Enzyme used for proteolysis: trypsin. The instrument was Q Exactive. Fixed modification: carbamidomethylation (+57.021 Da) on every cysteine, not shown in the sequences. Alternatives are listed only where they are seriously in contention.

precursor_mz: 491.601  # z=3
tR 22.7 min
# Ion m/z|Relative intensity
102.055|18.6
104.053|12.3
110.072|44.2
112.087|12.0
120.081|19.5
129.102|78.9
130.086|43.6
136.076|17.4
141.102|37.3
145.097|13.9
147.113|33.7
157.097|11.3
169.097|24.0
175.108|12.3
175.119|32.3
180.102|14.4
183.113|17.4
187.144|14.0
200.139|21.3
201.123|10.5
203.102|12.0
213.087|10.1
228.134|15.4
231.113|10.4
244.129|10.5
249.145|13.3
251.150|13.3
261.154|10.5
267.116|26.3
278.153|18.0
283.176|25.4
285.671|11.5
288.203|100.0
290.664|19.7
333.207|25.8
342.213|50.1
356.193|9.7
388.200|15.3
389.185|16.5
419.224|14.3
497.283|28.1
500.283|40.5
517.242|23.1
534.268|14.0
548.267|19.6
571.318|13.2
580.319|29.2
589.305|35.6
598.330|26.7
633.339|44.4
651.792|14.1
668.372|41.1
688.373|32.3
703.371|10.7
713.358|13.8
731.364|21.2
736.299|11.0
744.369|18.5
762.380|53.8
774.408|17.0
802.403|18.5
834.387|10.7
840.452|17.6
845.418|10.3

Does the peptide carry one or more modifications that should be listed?
The answer is no.

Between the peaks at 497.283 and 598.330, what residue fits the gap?
Gap: 101.047 | Match: threonine (T) | Residue mass: 101.048

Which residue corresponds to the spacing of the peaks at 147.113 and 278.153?
The gap is 131.040, which matches methionine (M), residue mass 131.040.

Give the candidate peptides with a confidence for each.
1. RKPDTIEVQQMK	very high

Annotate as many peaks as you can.
147.113 → y1
278.153 → y2
534.268 → y4
633.339 → y5
762.380 → y6
497.283 → b4
249.145 → b4++
598.330 → b5
840.452 → b7
129.102 → y1-H2O
130.086 → y1-NH3
388.200 → y3-H2O
389.185 → y3-NH3
517.242 → y4-NH3
744.369 → y6-H2O
580.319 → b5-H2O
290.664 → b5-H2O++
356.193 → int(VQQ)
102.055 → imm(E)
104.053 → imm(M)
112.087 → imm(R-NH3)

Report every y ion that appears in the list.
y1, y2, y4, y5 and y6.

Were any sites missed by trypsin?
Yes: after R1 (1 in all).

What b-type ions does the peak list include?
b4, b5 and b7.